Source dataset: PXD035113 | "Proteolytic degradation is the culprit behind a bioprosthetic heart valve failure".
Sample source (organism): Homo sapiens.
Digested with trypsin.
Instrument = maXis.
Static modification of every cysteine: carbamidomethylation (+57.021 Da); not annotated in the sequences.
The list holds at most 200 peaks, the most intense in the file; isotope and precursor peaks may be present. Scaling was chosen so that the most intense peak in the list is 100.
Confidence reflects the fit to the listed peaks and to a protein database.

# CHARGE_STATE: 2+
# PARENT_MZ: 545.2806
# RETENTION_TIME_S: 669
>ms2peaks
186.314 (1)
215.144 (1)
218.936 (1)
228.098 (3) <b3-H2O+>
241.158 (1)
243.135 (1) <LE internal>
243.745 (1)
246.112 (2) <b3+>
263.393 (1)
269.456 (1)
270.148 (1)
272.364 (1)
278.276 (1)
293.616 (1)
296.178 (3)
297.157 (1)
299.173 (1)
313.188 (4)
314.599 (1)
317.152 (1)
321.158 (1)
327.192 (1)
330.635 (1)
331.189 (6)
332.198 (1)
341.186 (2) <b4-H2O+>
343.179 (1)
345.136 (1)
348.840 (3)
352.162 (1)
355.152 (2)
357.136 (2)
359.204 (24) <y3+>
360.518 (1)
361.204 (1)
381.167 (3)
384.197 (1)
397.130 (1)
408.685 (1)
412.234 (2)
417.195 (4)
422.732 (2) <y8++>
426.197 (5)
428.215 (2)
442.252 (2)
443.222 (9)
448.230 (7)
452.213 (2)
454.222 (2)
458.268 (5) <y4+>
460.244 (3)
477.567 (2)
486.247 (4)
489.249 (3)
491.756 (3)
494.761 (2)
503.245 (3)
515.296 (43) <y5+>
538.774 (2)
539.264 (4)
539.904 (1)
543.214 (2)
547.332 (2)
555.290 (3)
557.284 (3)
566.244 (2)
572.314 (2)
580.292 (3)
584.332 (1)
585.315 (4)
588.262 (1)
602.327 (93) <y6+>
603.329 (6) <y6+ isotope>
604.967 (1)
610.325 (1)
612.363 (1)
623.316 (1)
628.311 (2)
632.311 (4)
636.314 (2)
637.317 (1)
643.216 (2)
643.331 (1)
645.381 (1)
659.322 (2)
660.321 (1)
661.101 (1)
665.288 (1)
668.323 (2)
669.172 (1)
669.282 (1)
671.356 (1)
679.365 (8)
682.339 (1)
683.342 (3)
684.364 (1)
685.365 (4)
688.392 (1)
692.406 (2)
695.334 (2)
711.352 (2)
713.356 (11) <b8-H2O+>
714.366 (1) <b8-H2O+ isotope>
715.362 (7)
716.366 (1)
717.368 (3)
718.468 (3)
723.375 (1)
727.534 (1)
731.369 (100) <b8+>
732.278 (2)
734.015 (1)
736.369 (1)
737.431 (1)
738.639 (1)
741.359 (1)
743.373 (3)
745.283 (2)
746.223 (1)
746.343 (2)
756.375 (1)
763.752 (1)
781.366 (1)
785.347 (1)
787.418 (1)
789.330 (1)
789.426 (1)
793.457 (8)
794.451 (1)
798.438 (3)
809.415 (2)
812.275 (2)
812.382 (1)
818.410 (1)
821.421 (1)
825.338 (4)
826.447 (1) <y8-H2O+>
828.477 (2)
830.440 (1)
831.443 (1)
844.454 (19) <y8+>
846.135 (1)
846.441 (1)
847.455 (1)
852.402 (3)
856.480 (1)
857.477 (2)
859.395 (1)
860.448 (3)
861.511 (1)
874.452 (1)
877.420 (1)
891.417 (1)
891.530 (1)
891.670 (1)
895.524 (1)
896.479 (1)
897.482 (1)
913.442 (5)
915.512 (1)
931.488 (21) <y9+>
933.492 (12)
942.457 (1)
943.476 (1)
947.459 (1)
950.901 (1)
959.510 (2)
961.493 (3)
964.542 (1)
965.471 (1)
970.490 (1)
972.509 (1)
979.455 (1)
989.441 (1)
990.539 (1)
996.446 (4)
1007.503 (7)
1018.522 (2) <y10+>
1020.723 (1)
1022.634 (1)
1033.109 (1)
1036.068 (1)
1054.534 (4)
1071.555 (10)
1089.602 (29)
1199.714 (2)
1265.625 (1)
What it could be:
* ASSLESGVPSR, probability 99%
PTMs: none
Chemical formula: C44H76N14O18
Calculated mass: 1088.5462 Da
Mass error: +0.4 ppm
Matched intensity: 50%
Neutral mass: 1088.547 Da
Order not shown by the fragments: L4-E5, P9-R11